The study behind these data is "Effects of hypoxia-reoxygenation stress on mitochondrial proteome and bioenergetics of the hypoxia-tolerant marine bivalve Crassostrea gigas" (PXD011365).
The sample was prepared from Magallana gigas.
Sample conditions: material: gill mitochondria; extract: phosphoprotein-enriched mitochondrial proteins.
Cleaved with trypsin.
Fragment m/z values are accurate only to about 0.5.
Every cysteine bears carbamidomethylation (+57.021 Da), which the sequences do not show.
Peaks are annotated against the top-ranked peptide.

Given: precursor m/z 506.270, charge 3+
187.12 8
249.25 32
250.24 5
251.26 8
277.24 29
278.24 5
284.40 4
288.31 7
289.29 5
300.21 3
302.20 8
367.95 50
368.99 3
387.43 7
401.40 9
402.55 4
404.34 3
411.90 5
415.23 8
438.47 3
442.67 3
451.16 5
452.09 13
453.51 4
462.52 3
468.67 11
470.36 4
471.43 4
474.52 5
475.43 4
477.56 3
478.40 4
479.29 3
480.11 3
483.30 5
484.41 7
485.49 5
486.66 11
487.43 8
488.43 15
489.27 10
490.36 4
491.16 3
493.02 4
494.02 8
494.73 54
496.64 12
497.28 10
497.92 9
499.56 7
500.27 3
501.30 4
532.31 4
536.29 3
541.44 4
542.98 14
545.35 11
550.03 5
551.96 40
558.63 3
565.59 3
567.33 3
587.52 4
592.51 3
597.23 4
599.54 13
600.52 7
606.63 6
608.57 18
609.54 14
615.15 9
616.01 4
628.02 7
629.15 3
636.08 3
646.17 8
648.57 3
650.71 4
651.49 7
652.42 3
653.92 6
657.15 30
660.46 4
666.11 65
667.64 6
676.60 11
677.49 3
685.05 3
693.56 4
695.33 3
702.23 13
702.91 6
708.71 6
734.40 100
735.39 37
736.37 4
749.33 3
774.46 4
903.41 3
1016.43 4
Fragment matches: y2 +IR 288.31, y3 +I 401.40, y4 +S 488.43, y5 +G 545.35, y6 +D 660.46, y7 +N 774.46, y8++ +K 452.09, y10++ +SL 551.96, y11++ +L 608.57, y12++ +D 666.11, b2 +GE 187.12, b3 +D 302.20, b4 +L 415.23, b9++ 486.66, y10-H2O++ 542.98, y11-H2O++ 599.54, y12-H2O++ 657.15, b6 or b12++ 615.15
Peptide matches: {"GEDLSLKNDGSIIR": "99%"}
Backbone bonds with an ion: 10 of 13; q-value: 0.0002; Measured neutral mass: 1515.788 Da; Residues the ladder does not order: G1-E2, S5-L6, I13-R14